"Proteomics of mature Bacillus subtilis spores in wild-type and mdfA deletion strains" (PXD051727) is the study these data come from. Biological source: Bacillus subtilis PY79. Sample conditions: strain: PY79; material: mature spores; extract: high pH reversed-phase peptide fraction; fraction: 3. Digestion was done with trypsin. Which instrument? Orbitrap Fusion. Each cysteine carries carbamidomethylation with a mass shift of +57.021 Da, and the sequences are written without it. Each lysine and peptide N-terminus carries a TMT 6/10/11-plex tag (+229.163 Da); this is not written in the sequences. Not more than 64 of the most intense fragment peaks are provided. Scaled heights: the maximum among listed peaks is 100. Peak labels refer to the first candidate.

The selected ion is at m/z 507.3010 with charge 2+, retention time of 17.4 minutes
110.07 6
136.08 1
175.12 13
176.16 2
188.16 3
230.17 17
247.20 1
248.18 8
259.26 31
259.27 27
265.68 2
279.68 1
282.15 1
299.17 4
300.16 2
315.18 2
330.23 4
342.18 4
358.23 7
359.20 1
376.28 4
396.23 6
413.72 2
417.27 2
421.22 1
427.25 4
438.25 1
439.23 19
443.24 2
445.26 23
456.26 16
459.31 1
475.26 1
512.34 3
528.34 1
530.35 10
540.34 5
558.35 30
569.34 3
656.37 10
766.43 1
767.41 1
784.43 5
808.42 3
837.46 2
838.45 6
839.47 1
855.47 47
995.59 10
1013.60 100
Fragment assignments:
m/z 175.12: y(1)+ +R
m/z 359.20: y(3)+ +PS
m/z 456.26: y(4)+ +P
m/z 569.34: y(5)+ +I
m/z 656.37: y(6)+ +S
m/z 358.23: b(1)+ +Q
m/z 445.26: b(2)+ +S
m/z 558.35: b(3)+ +I
m/z 342.18: y(3)-NH3+
m/z 438.25: y(4)-H2O+
m/z 439.23: y(4)-NH3+
m/z 427.25: b(2)-H2O+
m/z 540.34: b(3)-H2O+
m/z 330.23: a(1)+
m/z 417.27: a(2)+
m/z 530.35: a(3)+
m/z 1013.60: parent+
m/z 282.15: internal PPS
m/z 230.17: cleaved tag
Suggested sequence: QSIPPSR [confident]
Elemental formula: C41[13C]4H77N12[15N]O13; Explained intensity: 59%; From protein: Uncharacterized FAD-linked oxidoreductase YvdP (yvdP, O06997); Taxon: Bacillus subtilis; Cleavage: one end was not made by the enzyme; Residues whose order the peaks leave open: P5-S6